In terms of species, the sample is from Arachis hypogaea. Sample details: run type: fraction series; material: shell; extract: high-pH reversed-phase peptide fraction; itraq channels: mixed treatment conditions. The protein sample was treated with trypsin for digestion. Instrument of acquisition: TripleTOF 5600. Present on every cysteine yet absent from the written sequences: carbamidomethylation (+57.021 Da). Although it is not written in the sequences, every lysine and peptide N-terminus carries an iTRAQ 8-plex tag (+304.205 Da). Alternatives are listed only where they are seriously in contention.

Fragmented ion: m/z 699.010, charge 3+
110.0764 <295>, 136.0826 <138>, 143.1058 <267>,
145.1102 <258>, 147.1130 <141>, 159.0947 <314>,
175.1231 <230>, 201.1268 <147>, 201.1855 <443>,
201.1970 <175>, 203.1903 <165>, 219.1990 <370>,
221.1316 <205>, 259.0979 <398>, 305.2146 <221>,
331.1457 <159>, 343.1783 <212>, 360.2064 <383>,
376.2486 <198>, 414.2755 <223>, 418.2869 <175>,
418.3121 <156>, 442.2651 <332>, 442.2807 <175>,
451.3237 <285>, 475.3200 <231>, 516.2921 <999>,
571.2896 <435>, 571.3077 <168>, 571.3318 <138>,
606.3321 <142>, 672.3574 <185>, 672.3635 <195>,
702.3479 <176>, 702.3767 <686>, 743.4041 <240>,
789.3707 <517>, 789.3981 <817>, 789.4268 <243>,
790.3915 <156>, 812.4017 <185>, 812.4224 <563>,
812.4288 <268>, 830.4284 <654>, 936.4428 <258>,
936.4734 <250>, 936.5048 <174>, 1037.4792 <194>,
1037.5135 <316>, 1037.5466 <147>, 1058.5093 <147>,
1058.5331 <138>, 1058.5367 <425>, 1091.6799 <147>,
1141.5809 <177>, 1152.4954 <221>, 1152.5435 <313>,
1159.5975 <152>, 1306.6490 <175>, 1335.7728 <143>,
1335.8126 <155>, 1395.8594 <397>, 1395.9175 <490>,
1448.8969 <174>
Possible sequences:
1. HETASIDTFSWGVANR | secure
Cleavages seen: 11 of 15 | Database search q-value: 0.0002 | Measured neutral mass: 2094.008 Da | Order taken from the database: G12-R16
Fragment ions: 516.2921 = y5, 702.3767 = y6, 789.3981 = y7, 936.4734 = y8, 1037.5135 = y9, 1152.5435 = y10, 442.2651 = b1, 571.3077 = b2, 672.3635 = b3, 743.4041 = b4, 830.4284 = b5, 1058.5367 = b7, 1159.5975 = b8, 1306.6490 = b9, 790.3915 = b11²⁺, 343.1783 = y3-NH3, 812.4224 = b5-H2O, 1141.5809 = b8-H2O, 571.2896 = b8-H2O²⁺, 414.2755 = a1, 159.0947 = imm(W), 305.2146 = intact tag